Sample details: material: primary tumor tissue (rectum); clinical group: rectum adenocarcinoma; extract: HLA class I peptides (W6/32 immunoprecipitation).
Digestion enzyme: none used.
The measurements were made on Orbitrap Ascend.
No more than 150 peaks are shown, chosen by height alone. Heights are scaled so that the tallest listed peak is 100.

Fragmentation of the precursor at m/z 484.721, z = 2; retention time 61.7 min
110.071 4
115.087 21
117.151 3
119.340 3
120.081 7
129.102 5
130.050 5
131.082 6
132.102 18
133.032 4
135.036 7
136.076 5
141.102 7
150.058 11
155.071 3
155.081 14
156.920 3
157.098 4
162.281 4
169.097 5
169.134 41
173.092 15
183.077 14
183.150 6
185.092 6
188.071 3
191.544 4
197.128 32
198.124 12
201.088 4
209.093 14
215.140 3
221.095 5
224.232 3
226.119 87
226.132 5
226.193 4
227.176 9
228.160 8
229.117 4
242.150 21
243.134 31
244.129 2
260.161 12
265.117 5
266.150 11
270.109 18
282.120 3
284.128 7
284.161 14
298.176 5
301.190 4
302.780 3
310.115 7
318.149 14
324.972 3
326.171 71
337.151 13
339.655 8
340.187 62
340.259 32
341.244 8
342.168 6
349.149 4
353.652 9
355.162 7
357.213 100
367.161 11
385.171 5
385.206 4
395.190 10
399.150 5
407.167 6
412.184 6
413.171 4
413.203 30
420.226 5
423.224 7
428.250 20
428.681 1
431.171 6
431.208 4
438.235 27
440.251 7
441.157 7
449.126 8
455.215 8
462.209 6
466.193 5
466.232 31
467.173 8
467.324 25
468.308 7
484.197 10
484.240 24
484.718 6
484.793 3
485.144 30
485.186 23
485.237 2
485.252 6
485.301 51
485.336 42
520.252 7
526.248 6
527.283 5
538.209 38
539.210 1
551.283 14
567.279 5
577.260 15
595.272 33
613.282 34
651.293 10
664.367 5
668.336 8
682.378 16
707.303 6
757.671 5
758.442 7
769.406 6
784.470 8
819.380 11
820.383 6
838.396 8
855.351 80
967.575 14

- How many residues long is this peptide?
  Length: 9 residues.

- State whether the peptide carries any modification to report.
  No, none to report.

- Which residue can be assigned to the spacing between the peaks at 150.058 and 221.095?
  The gap comes to 71.037. The residue that fits is alanine (A), residue mass 71.037.

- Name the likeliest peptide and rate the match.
  LPDGHMPAM (confident)

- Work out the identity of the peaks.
  150.058 [y1+ +M]; 221.095 [y2+ +A]; 318.149 [y3+ +P]; 855.351 [y8+]; 326.171 [b3+ +LPD]; 520.252 [b5+ +GH]; 651.293 [b6+ +M]; 819.380 [b8+ +PA]; 183.150 [a2+]; 298.176 [a3+]; 484.718 [precursor++]; 110.071 [imm H]; 820.383 [b8+ M+1]

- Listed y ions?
  y1, y2, y3 and y8.